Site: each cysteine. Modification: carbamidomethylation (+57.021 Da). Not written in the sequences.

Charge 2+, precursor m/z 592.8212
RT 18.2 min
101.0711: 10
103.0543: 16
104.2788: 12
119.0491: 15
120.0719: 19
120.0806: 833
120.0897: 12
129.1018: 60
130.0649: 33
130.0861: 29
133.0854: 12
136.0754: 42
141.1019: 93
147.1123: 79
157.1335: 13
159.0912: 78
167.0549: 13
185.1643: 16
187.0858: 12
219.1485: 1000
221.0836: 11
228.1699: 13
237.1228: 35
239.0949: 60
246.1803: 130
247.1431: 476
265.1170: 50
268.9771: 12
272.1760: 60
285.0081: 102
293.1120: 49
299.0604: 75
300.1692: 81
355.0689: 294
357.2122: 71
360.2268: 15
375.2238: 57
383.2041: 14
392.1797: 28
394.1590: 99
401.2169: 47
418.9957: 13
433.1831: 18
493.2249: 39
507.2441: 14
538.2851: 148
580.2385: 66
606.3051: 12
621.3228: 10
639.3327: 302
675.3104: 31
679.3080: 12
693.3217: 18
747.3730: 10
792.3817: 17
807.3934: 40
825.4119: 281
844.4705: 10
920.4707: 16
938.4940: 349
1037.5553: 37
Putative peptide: FVLWTYEVK, firm, 99%
Modified residues: none; Precursor mass error: +0.1 ppm; Share of listed intensity explained: 82%; Bonds covered: 8 of 8; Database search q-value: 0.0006; Source protein: Putative phagocytic receptor 1a (phg1a, Q55FP0); Protein's organism: Dictyostelium discoideum
Peaks accounted for:
Imm-F	120.08
y1-H2O+	129.10
y1-NH3+	130.09
Imm-Y	136.08
y1+	147.11
Imm-W	159.09
a2+	219.15
y2-H2O+	228.17
TY-CO internal	237.12
y2+	246.18
b2+	247.14
TY internal	265.12
LW-CO internal	272.18
YE internal	293.11
LW internal	300.17
y3-H2O+	357.21
b3+	360.23
y3+	375.22
LWT-H2O internal	383.20
YEV internal	392.18
TYE internal	394.16
LWT internal	401.22
TYEV internal	493.22
y4+	538.29
WTYE internal	580.24
y5-H2O+	621.32
y5+	639.33
y6-H2O+	807.39
y6+	825.41
y7+	938.49
y8+	1037.56

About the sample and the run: Species listed for the study: Dictyostelium discoideum and Salmonella enterica subsp. enterica serovar Typhimurium str. 14028S. The sample: fraction: gel slice 1. The peptides come from proteins digested with trypsin. Precursors were fragmented using HCD; instrument: Q Exactive.